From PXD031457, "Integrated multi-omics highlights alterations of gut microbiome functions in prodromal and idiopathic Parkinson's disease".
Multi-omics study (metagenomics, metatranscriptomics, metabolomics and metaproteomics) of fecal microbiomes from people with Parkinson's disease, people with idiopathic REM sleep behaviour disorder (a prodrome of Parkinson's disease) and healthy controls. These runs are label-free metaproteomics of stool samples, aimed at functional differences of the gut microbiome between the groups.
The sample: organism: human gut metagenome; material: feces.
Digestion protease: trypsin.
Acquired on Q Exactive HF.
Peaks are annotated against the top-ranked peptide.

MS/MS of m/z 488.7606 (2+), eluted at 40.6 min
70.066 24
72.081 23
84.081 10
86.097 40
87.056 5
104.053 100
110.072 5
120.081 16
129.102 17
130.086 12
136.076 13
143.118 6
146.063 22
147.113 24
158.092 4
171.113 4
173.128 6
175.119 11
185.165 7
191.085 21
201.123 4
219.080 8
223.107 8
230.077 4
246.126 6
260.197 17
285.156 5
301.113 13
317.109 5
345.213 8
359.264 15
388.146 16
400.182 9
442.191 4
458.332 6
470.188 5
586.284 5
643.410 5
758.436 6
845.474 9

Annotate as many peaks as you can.
- 72.081: immonium V
- 84.081: immonium K-NH3
- 86.097: immonium L/I
- 87.056: immonium N
- 104.053: immonium M
- 129.102: y_1-H2O
- 130.086: y_1-NH3
- 143.118: internal-AV-CO
- 147.113: y_1
- 171.113: internal-AV
- 191.085: a_2
- 219.080: b_2
- 230.077: internal-DN
- 260.197: y_2
- 285.156: internal-NAV
- 301.113: internal-DNA
- 317.109: internal-SDN
- 359.264: y_3
- 388.146: internal-SDNA
- 400.182: internal-DNAV
- 458.332: y_4
- 643.410: y_6
- 758.436: y_7
- 845.474: y_8

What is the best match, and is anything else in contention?
MSDNAVVLK (confidence 99%)

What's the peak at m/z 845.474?
You are looking at y_8 at m/z 845.474, which corresponds to the last 8 residues (SDNAVVLK), charge 1+.

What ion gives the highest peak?
m/z 104.053 is due to immonium M, that is, the immonium ion of methionine.

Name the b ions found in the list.
b2.

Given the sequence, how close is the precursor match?
The error is +0.7 ppm relative to the theoretical m/z of 488.7602.